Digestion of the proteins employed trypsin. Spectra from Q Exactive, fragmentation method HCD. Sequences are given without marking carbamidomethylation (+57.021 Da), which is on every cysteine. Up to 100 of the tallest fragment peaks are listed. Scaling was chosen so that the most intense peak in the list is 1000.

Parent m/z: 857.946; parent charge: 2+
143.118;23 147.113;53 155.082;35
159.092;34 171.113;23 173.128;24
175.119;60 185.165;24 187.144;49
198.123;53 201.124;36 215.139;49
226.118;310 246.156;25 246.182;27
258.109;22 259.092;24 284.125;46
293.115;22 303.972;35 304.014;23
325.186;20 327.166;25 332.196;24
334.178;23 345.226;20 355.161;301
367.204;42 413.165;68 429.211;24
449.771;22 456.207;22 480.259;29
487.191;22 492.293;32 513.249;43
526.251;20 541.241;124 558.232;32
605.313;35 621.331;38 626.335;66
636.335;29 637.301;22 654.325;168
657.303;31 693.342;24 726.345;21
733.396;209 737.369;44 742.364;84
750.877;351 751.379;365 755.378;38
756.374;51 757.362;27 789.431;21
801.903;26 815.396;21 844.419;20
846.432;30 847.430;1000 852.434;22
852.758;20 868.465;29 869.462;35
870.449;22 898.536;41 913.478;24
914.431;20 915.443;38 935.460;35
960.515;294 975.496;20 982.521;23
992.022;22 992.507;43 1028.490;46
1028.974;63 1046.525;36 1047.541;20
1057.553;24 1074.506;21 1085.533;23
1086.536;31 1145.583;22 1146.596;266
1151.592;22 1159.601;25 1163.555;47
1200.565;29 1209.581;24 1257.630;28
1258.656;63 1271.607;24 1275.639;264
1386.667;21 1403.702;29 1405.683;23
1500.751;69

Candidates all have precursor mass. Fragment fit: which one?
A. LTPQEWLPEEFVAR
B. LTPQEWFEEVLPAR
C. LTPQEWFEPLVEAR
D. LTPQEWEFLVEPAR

LTPQEWLPEEFVAR, listed as A.

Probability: 99%
Peaks accounted for: y(7) = 847.430, internal PQEWLP = 751.379, y(12) 2+ = 750.877, internal PQ = 226.118, internal PQE = 355.161, y(8) = 960.515, y(9) = 1146.596, y(10) = 1275.639, internal PQEWL = 654.325, internal PQEW = 541.241, y(12)-NH3 2+ = 742.364, y(12) = 1500.751, y(1) = 175.119, internal PQ-CO = 198.123, b(2) = 215.139, a(2) = 187.144, b(6)-H2O = 737.369, b(6) = 755.378, y(5) = 621.331, imm(W) = 159.092, y(4) = 492.293, b(7) = 868.465, y(11) = 1403.702, y(10)-H2O = 1257.630, internal TPQ = 327.166, y(2) = 246.156, y(11)-H2O 2+ = 693.342, internal EE = 259.092, internal EWL = 429.211, internal VA-CO = 143.118, internal VA = 171.113, internal QE = 258.109, internal TPQE = 456.207, y(11)-NH3 = 1386.667, y(3) = 345.226